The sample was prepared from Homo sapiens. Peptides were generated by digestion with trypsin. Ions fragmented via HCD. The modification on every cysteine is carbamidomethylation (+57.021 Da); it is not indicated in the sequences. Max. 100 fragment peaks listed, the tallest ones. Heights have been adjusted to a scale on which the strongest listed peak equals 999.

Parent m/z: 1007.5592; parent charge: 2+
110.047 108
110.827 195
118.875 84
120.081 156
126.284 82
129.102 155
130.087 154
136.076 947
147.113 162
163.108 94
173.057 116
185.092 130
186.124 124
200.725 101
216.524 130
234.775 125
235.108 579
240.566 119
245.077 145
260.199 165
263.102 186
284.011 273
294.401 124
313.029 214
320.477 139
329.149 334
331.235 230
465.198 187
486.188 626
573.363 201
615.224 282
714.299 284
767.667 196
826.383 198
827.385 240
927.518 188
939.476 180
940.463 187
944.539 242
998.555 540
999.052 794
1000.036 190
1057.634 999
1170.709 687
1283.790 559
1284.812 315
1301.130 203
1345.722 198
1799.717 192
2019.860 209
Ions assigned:
129.102 → y1-H2O
130.087 → y1-NH3
147.113 → y1
173.057 → int. GD
245.077 → int. DE
260.199 → y2
331.235 → y3
486.188 → b5-NH3
573.363 → y5
615.224 → b6-NH3
714.299 → b7-NH3
826.383 → b8-H2O
827.385 → b8-NH3
927.518 → y8-NH3
939.476 → b9-H2O
940.463 → b9-NH3
944.539 → y8
998.555 → p-H2O²⁺
999.052 → p-NH3²⁺
1057.634 → y9
1170.709 → y10
1283.790 → y11
Assignment: QTTGDEVLIIQDKLEAIK, 90%
PTMs: none
Molecular formula: C88H152N22O31
Calculated mass: 2013.0994 Da
Error: +2.2 ppm
Share of listed intensity explained: 55%
Protein match: Dystonin (DST, Q03001)
Location: 5680-5697